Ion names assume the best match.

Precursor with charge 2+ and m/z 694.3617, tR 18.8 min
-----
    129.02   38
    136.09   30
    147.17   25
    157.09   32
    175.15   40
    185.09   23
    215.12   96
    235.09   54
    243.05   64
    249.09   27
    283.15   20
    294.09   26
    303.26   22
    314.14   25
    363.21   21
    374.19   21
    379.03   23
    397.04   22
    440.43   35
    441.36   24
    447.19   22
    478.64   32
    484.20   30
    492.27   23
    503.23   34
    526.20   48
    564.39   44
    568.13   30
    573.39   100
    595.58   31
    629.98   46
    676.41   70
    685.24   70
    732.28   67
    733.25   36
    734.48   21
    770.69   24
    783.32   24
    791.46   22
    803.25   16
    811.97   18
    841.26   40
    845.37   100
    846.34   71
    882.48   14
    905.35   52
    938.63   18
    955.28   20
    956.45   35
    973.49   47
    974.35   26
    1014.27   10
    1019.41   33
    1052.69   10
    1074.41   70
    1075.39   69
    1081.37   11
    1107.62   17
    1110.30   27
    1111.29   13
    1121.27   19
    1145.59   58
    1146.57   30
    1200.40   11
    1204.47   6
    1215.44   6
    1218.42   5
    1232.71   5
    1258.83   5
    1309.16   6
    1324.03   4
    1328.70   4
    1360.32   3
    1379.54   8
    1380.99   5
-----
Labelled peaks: y1 +R 175.15, y2 +K 303.26, y3 +A 374.19, y4 +E 503.23, y6 +ND 732.28, y7 +L 845.37, y8 +Q 973.49, y9 +T 1074.41, y10 +A 1145.59, y10++ 573.39, y11++ +L 629.98, b2 +EL 243.05, b3 +A 314.14, b9 1014.27, y1-H2O 157.09, b4-H2O 397.04, b5-NH3 526.20, a2 215.12, parent-H2O++ 685.24, y6 isotope 733.25, y8 isotope 974.35, y10 isotope 1146.57
Hits:
1. ELATQLNDEAKR	near certain
PTMs: none; Elemental formula: C57H98N18O22; Monoisotopic mass: 1386.7103 Da; Explained intensity: 46%; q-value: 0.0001; Protein match: FACT complex subunit SPT16 (supt16h, Q9W603); Protein positions: 482-493

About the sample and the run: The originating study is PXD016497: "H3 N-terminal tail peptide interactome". The sample was sourced from Xenopus laevis. Enzyme: trypsin. The instrument was Orbitrap Fusion, and the fragmentation method was HCD. Fragment m/z values are accurate only to about 0.5.